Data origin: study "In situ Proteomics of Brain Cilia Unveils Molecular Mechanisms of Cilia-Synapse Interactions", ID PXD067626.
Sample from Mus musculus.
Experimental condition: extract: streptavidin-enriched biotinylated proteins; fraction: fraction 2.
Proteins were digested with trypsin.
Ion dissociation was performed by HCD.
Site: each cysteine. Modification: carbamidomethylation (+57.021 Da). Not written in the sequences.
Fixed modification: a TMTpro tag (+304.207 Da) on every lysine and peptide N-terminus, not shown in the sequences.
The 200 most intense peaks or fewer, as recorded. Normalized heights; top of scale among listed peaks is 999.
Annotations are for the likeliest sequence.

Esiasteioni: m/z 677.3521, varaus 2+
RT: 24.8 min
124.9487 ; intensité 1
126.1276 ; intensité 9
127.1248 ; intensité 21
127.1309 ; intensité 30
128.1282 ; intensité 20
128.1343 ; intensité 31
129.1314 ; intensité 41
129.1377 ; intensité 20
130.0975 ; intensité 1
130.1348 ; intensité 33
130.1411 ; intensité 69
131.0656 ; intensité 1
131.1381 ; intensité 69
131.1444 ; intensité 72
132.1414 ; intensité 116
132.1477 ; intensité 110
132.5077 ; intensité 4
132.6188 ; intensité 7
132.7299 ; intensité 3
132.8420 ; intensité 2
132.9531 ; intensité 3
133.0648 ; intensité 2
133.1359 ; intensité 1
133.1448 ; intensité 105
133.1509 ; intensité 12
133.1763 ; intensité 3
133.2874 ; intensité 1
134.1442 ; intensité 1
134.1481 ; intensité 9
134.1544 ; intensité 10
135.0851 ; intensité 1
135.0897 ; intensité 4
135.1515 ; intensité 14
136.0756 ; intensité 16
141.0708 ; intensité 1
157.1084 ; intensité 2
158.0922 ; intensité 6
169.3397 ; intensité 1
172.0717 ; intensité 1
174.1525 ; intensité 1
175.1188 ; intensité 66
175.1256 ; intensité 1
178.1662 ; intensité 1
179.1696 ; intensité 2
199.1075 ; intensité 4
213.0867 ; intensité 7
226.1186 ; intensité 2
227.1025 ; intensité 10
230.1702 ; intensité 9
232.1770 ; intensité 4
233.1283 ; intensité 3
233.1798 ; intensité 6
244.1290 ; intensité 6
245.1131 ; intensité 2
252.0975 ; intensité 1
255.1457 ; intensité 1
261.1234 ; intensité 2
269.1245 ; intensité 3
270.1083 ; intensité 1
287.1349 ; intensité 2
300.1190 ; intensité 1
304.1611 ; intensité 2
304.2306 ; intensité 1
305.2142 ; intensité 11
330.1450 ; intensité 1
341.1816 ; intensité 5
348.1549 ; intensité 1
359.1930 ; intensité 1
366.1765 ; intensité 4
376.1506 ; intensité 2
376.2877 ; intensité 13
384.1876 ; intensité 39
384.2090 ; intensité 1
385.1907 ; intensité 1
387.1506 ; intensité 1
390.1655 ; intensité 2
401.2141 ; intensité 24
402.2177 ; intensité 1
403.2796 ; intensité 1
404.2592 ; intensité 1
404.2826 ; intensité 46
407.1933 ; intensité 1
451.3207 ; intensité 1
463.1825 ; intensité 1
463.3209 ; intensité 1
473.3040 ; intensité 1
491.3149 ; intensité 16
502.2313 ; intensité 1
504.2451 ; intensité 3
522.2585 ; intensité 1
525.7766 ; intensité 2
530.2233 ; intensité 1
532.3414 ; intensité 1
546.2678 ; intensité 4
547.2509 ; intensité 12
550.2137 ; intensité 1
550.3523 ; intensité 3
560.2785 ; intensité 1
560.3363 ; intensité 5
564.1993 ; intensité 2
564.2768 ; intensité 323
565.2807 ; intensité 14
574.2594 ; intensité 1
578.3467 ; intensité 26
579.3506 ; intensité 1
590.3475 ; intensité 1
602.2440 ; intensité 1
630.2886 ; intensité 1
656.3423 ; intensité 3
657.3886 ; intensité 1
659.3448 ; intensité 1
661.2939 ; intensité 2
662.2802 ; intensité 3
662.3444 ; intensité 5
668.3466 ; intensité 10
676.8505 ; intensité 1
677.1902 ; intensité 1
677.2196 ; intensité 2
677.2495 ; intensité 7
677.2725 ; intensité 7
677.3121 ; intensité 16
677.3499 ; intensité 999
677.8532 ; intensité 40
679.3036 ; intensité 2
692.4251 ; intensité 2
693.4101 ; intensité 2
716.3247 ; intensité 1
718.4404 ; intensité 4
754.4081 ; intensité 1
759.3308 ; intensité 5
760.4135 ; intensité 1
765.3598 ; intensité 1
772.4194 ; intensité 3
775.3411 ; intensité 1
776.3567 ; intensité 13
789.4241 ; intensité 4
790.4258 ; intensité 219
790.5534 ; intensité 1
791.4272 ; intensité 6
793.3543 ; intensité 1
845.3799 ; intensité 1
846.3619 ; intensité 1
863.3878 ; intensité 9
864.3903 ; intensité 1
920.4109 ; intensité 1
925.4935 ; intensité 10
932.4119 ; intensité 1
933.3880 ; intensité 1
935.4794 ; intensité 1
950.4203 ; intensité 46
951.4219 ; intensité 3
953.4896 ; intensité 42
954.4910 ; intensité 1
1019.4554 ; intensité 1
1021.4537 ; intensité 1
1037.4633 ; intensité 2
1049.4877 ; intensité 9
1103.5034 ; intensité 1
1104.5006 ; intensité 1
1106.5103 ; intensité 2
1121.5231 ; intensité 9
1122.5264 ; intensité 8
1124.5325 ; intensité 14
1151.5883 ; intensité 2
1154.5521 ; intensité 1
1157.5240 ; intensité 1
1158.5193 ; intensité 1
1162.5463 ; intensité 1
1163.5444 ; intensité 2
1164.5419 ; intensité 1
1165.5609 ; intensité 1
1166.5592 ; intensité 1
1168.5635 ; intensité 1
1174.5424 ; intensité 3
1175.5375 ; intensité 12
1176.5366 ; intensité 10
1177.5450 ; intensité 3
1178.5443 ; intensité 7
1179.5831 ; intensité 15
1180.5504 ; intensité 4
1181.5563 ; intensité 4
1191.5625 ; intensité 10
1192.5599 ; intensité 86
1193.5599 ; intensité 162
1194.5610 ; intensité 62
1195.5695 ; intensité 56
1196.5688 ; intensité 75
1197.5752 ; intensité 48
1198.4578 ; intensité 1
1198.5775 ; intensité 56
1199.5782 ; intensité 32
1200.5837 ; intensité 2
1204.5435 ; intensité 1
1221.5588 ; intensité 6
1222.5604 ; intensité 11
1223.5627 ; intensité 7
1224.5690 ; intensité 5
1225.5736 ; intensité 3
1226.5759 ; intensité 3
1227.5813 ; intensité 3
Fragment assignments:
175.12,y1
304.16,y2
401.21,y3
564.28,y4
679.30,y5
776.36,y6
863.39,y7
950.42,y8
404.28,b1
491.31,b2
578.35,b3
790.43,b5
953.49,b6
1179.58,b8
157.11,y1-H2O
158.09,y1-NH3
287.13,y2-NH3
384.19,y3-NH3
546.27,y4-H2O
547.25,y4-NH3
661.29,y5-H2O
662.28,y5-NH3
759.33,y6-NH3
845.38,y7-H2O
846.36,y7-NH3
932.41,y8-H2O
933.39,y8-NH3
473.30,b2-H2O
560.34,b3-H2O
657.39,b4-H2O
772.42,b5-H2O
935.48,b6-H2O
376.29,a1
463.32,a2
550.35,a3
925.49,a6
1151.59,a8
668.35,p-H2O^2
677.35,p^2
199.11,internal PE-CO
213.09,internal PD
227.10,internal PE
233.13,internal YP-CO
261.12,internal YP
300.12,internal SPD
376.15,internal PDY
387.15,internal SSPD
390.17,internal YPE
463.18,internal SPDY
602.24,internal PDYPE
136.08,imm(Y)
305.21,intact tag
126.13,reporter ion
127.12,reporter ion
127.13,reporter ion
128.13,reporter ion
128.13,reporter ion
129.13,reporter ion
129.14,reporter ion
130.13,reporter ion
130.14,reporter ion
131.14,reporter ion
131.14,reporter ion
132.14,reporter ion
132.15,reporter ion
133.14,reporter ion
133.15,reporter ion
134.14,reporter ion
134.15,reporter ion
134.15,reporter ion
135.15,reporter ion
385.19,y3-NH3 13C
402.22,y3 13C
565.28,y4 13C
579.35,b3 13C
677.85,p^2 13C
791.43,b5 13C
864.39,y7 13C
951.42,y8 13C
954.49,b6 13C
Sequence: VSSPDYPER, confident, 99%
Formula: C53[13C]7H93N13[15N]2O20; Monoisotopic mass: 1352.6897 Da; Explained intensity: 76%; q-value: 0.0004; Precursor neutral mass: 1352.690 Da; Stretches of unproven order: none